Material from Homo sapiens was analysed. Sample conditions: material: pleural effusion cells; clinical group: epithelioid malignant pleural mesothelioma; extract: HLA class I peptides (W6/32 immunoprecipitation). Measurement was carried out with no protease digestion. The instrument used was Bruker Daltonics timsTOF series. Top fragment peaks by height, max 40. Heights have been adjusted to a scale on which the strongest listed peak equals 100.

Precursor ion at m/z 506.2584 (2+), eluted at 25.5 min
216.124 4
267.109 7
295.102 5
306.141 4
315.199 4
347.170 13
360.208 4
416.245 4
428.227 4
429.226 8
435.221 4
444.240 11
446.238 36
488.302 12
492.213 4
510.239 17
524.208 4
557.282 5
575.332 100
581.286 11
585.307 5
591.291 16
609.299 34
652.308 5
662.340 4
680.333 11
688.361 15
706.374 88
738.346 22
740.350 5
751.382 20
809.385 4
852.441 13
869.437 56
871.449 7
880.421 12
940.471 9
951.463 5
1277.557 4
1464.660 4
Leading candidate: AAYMSKVEL (0.99)
Modifications: none; Molecular formula: C45H74N10O14S; Calculated mass: 1010.5107 Da; Matched intensity: 69%; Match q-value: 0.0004; Organism: Homo sapiens; Measured neutral mass: 1010.502 Da; Order taken from the database: none
What each peak is:
216.124 4 unknown
267.109 7 unknown
295.102 5 unknown
306.141 4 b3
315.199 4 internal SKV
347.170 13 internal MSK
360.208 4 y3
416.245 4 unknown
428.227 4 unknown
429.226 8 unknown
435.221 4 y7(2+)
444.240 11 internal SKVE
446.238 36 internal MSKV
488.302 12 y4
492.213 4 unknown
510.239 17 internal YMSK
524.208 4 b5
557.282 5 unknown
575.332 100 y5
581.286 11 unknown
585.307 5 unknown
591.291 16 unknown
609.299 34 unknown
652.308 5 b6
662.340 4 unknown
680.333 11 unknown
688.361 15 y6-18
706.374 88 y6
738.346 22 unknown
740.350 5 unknown
751.382 20 b7
809.385 4 unknown
852.441 13 unknown
869.437 56 y7
871.449 7 unknown
880.421 12 b8
940.471 9 y8
951.463 5 unknown
1277.557 4 unknown
1464.660 4 unknown